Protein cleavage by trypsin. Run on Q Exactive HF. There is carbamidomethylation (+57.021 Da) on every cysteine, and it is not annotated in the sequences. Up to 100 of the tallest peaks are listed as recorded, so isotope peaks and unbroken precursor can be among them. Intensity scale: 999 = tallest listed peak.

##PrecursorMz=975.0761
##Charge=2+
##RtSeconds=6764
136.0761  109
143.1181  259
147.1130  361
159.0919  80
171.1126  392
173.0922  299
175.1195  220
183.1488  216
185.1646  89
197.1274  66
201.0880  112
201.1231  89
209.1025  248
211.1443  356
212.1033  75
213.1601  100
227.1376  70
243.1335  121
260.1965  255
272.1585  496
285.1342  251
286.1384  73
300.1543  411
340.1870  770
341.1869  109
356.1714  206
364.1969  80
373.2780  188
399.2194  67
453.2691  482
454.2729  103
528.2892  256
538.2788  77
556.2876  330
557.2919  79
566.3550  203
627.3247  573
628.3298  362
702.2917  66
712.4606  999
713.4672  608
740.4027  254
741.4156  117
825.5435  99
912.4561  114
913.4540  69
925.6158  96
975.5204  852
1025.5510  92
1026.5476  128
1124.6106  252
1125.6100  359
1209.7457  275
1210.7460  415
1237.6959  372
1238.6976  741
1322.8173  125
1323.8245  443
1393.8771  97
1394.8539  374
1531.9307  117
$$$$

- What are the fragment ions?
  147.1130  y1 +K
260.1965  y2 +I
373.2780  y3 +L
712.4606  y6 +PLE
825.5435  y7 +I
1209.7457  y11
1322.8173  y12 +L
1393.8771  y13 +A
173.0922  b2 +TA
272.1585  b3 +V
556.2876  b5 +FH
627.3247  b6 +A
740.4027  b7 +L
912.4561  b9 +GD
1124.6106  b11 +IV
1237.6959  b12 +I
538.2788  b5-H2O
528.2892  a5
286.1384  internal LGD
340.1870  internal PLE
356.1714  internal FHA
453.2691  internal IPLE
566.3550  internal PLELI
341.1869  internal PLE iso1
454.2729  internal IPLE iso1
557.2919  b5 iso1
628.3298  b6 iso1
713.4672  y6 iso1
913.4540  b9 iso1

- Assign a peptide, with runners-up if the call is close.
  TAVFHALGDIVIPLELIK (firm, 99%)